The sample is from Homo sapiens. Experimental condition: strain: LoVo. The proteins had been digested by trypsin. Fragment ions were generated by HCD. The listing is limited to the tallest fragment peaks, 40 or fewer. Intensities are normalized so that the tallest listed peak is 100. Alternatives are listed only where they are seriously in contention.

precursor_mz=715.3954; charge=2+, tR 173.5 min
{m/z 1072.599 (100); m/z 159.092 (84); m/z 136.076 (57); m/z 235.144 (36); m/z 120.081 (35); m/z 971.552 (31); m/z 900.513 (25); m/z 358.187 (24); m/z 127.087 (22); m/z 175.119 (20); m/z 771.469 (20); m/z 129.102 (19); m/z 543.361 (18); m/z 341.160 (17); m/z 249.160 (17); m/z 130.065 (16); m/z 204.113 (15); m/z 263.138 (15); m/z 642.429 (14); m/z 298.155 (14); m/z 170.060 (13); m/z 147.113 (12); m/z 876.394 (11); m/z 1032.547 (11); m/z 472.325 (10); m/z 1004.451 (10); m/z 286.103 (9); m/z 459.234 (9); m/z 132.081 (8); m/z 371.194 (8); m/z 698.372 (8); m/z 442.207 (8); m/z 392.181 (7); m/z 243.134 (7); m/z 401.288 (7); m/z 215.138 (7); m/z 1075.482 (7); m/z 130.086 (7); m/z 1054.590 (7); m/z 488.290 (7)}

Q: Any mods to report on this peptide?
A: Yes, the peptide has carbamylation on the N-terminus.

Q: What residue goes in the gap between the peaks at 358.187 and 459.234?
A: The distance between the peaks is 101.047, which fits the residue mass of threonine (T), 101.048.

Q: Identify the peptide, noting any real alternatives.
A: (carb)-WKTAEEVAALIR (99%)

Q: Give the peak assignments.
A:
y10 1072.599
immonium W 159.092
y9 971.552
y8 900.513
b2 358.187
y1 175.119
y7 771.469
y5 543.361
b2-NH3 341.160
y6 642.429
y4 472.325
b3 459.234
internal EVAA 371.194
b3-NH3 442.207
y3 401.288
y10-H2O 1054.590

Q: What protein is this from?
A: Pre-mRNA-processing-splicing factor 8 (PRPF8, Q6P2Q9), residues 1839 to 1850.

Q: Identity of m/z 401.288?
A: It is y3 at m/z 401.288: the last 3 residues (LIR), charge 1+.